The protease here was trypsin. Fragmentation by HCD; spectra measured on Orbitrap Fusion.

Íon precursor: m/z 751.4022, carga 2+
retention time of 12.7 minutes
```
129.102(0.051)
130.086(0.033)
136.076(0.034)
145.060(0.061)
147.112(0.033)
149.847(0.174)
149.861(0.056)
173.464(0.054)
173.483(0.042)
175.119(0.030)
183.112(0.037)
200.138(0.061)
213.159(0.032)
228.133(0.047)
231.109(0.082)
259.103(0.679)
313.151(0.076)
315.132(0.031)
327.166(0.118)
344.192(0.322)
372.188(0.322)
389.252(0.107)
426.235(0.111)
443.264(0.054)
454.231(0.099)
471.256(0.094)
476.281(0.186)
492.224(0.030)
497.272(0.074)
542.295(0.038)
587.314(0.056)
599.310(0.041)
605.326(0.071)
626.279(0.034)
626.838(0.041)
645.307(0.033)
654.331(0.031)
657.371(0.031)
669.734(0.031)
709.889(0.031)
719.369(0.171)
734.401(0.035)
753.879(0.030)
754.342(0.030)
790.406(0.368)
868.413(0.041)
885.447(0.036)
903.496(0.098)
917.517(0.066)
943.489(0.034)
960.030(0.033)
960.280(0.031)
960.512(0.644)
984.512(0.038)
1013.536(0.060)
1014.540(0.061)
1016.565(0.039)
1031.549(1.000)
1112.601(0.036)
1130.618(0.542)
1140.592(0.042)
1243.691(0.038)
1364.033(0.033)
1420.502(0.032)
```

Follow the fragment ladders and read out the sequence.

The precursor, m/z 751.4022 with charge state 2+, has neutral mass 1500.790 Da.

The y-ion series, read from the C-terminus, with a start of 19.018 (water plus a proton):
y1 147.112: +128.094 = K
y? 389.252: +242.140 = a gap that could be E + L/I, or K + N
y? 476.281: +87.029 = S
y? 605.326: +129.045 = E
y? 719.369: +114.043 = N
y? 790.406: +71.037 = A
y? 903.496: +113.090 = L/I
y? 960.512: +57.016 = G
y? 1031.549: +71.037 = A
y? 1130.618: +99.069 = V
y? 1243.691: +113.073 = L/I
From the final y ion to the whole peptide (MH+): 258.11 = an open gap

The b-ion series, read from the N-terminus, with a start of 1.007 (one proton):
b2 145.060: +144.053 = a gap that could be G + S
b3 259.103: +114.043 = N
b4 372.188: +113.085 = L/I
b5 471.256: +99.068 = V
b6 542.295: +71.039 = A
b7 599.310: +57.015 = G

Partial sequence: {144.053}NLVAGLANES{242.140}K. Each L may be isoleucine.

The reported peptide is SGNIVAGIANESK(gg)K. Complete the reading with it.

144.053 = SG (calculated 144.053)
242.140 = K(gg) (calculated 242.138)
Whole peptide: calculated 1500.790 Da, measured 1500.790.

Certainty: 99%
Peak annotations:
- 129.102: y1-H2O
- 130.086: y1-NH3
- 145.060: b2
- 147.112: y1
- 200.138: NI-CO internal
- 213.159: IV internal
- 228.133: NI internal
- 231.109: a3
- 259.103: b3
- 315.132: ANE internal
- 344.192: a4
- 372.188: b4
- 389.252: y2
- 443.264: a5
- 454.231: b5-NH3
- 471.256: b5
- 476.281: y3
- 542.295: b6
- 587.314: y4-H2O
- 599.310: b7
- 605.326: y4
- 719.369: y5
- 790.406: y6
- 903.496: y7
- 943.489: y8-NH3
- 960.512: y8
- 1013.536: y9-H2O
- 1014.540: y9-H2O 13C
- 1031.549: y9
- 1112.601: y10-H2O
- 1130.618: y10
- 1243.691: y11